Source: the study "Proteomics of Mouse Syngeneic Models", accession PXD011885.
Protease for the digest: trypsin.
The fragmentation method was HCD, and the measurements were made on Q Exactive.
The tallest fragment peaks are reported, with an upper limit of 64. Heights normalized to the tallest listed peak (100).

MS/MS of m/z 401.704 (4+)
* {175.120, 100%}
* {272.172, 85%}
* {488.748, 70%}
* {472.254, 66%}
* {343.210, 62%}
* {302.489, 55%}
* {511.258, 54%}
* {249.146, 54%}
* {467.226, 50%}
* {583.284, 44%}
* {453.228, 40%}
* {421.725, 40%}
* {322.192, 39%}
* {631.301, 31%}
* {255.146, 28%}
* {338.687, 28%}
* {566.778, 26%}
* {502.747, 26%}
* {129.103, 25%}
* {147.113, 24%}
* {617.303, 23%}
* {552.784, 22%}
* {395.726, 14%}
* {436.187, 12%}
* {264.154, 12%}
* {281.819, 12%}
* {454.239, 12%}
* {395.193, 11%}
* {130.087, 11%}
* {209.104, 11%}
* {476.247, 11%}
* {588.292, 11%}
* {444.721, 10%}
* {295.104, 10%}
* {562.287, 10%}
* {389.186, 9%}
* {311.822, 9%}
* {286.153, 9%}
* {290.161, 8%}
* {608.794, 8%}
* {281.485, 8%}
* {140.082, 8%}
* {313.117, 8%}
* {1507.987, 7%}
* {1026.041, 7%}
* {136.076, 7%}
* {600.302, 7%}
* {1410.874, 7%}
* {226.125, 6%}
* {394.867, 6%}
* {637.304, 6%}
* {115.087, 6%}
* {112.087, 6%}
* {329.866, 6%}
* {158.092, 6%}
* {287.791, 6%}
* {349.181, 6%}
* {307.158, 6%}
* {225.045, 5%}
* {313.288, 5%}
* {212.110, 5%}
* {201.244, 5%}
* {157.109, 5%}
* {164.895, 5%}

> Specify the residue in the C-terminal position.
Residue: arginine (R).

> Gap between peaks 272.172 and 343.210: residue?
The peaks are 71.038 apart, matching alanine (A) with residue mass 71.037.

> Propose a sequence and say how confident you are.
REHRPPC[Carbamidomethyl]AQEAPR (confidence 99%)

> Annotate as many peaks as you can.
175.120	y1
272.172	y2
343.210	y3
472.254	y4
286.153	b2
212.110	b3++
290.161	b4++
338.687	b5++
226.125	b5+++
467.226	b7++
311.822	b7+++
502.747	b8++
566.778	b9++
631.301	b10++
157.109	y1-H2O
158.092	y1-NH3
255.146	y2-NH3
454.239	y4-H2O
583.284	y5-NH3
562.287	b4-NH3
112.087	imm(R-NH3)

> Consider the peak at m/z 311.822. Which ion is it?
m/z: 311.822 | Ion: b7+++ | Description: the first 7 residues (REHRPPC), charge 3+

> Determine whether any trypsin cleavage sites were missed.
n = 1; after R1.